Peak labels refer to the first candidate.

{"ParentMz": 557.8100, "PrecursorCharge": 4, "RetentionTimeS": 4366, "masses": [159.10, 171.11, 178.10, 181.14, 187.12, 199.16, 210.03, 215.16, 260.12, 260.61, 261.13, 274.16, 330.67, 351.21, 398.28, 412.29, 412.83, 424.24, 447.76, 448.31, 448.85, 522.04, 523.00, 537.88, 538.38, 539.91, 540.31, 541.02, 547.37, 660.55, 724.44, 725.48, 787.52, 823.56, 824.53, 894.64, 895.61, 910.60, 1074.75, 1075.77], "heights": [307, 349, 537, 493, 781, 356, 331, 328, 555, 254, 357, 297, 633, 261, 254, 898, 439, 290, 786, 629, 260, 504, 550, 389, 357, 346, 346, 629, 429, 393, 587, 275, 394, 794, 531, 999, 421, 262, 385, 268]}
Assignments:
274.16	b4 2+
351.21	b2
412.29	b6 2+ or y7 2+
424.24	y3
447.76	b7 2+
448.31	b3
547.37	b4
660.55	b5
724.44	y6
725.48	y6 13C
823.56	y7 or b6
894.64	b7
895.61	b7 13C
910.60	y8
Best match: [+57.0215]-RHPVLYAPTILSVATQYNK
Confidence in the match: 65%
Could also be: RH[+57.0215]PVLYAPTILSVATQYNK (prob. 10%)
Neutral mass: 2227.211 Da

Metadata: Protein cleavage by trypsin. How were the ions fragmented? By HCD. Expect fragment mass errors of up to 0.5 m/z.